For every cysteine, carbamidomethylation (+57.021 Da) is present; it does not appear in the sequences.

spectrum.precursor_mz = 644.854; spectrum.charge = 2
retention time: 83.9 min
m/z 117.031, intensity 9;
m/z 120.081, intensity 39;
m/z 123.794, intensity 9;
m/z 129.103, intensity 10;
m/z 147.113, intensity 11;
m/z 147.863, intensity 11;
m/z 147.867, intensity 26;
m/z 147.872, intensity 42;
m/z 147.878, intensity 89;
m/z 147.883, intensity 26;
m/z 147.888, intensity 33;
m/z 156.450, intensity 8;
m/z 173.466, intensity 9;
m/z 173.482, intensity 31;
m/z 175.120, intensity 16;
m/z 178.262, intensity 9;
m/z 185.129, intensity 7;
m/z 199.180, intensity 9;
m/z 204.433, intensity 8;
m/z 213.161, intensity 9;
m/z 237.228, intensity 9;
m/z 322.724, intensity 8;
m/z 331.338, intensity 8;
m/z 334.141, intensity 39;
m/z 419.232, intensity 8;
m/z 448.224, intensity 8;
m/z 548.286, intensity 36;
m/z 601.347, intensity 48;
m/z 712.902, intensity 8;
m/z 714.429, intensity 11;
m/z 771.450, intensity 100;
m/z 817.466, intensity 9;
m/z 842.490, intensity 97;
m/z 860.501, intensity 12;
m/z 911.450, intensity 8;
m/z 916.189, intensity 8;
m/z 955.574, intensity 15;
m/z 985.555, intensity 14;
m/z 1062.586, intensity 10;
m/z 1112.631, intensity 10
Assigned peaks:
y1 175.120
y6 601.347
y7 714.429
y8 771.450
y9 842.490
y10 955.574
b3 334.141
IA internal 185.129
imm. F 120.081
Interpretation: ADFIAGLGALGQR
Confidence: very strong, 99%
Formula: C57H93N17O17
Explained intensity: 43%
Bonds covered: 6 of 12
Protein: Uncharacterized protein (DVU_2464, Q728Y8)
Protein positions: 357-369
Residues the ladder does not order: A1-F3, G8-Q12

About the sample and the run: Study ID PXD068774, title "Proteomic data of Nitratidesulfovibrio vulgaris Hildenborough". Origin (species): Nitratidesulfovibrio vulgaris str. Hildenborough. Conditions of this sample: strain: Hildenborough DSM 644; material: whole cell pellet; treatment: no sulfamethoxazole; dose: 0 µM; medium: hydrogen, acetate, sulfate; time: day 31, late stationary phase; extract: tryptic digest of crude extract. The protease here was trypsin. Recorded with HCD fragmentation (instrument: Orbitrap Fusion).